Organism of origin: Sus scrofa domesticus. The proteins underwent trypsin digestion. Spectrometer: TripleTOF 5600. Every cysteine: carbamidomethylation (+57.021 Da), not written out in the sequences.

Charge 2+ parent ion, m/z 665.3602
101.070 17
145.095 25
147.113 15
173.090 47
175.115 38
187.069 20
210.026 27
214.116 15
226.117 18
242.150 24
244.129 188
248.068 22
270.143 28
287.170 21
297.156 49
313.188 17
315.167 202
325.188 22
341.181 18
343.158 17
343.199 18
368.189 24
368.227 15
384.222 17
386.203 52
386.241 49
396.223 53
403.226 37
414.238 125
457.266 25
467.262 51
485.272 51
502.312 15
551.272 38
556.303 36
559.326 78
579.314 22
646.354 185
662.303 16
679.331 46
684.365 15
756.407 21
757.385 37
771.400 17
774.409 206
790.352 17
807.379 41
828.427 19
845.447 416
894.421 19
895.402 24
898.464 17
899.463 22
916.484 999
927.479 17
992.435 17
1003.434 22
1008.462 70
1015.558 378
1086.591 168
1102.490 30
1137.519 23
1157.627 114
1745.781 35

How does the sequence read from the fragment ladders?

The precursor ion at m/z 665.3602 carries charge 2+, so its neutral mass is 1328.706 Da.

Reading from the C-terminal end, the y series starts at water plus a proton (19.018):
y 403.226: +384.208 = a stretch of undetermined residues
y 559.326: +156.100 = perhaps R, or G + V (order unknown)
y 646.354: +87.028 = S
y 774.409: +128.055 = Q
y 845.447: +71.038 = A
y 916.484: +71.037 = A
y 1015.558: +99.074 = V
y 1086.591: +71.033 = A
y 1157.627: +71.036 = A
Remainder from the last y ion to MH+: 172.09 = perhaps A + T (order unknown)

The b series is read from the N-terminus and starts from a proton (1.007):
b2 173.090: +172.083 = perhaps A + T (order unknown)
b3 244.129: +71.039 = A
b4 315.167: +71.038 = A
b5 414.238: +99.071 = V
b6 485.272: +71.034 = A
b7 556.303: +71.031 = A
b8 684.365: +128.062 = Q
b9 771.400: +87.035 = S
b10 828.427: +57.027 = G
b11 927.479: +99.052 = V
Delta (MH+ - H2O - last b): 384.22 = a stretch of undetermined residues

That gives (172.083 Da)AAVAAQSGV(384.208 Da); these steps do not settle the rest.

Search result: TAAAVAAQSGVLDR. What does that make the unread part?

172.083 = TA (calculated 172.085)
384.208 = LDR (calculated 384.212)
Whole peptide: calculated 1328.705 Da, measured 1328.706.

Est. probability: 99%
Ion assignments:
| m/z | ion |
|---|---|
| 101.070 | imm(Q) |
| 145.095 | a2 |
| 173.090 | b2 |
| 226.117 | b3-H2O |
| 242.150 | internal-AAV |
| 244.129 | b3 |
| 287.170 | a4 |
| 297.156 | b4-H2O |
| 313.188 | internal-AAAV |
| 315.167 | b4 |
| 386.203 | y3-NH3 |
| 386.241 | a5 |
| 396.223 | b5-H2O |
| 403.226 | y3 |
| 414.238 | b5 |
| 467.262 | b6-H2O |
| 485.272 | b6 |
| 556.303 | b7 |
| 559.326 | y5 |
| 579.314 | y12(2+) |
| 646.354 | y6 |
| 684.365 | b8 |
| 756.407 | y7-H2O |
| 757.385 | y7-NH3 |
| 771.400 | b9 |
| 774.409 | y7 |
| 828.427 | b10 |
| 845.447 | y8 |
| 898.464 | y9-H2O |
| 899.463 | y9-NH3 |
| 916.484 | y9 |
| 927.479 | b11 |
| 1015.558 | y10 |
| 1086.591 | y11 |
| 1157.627 | y12 |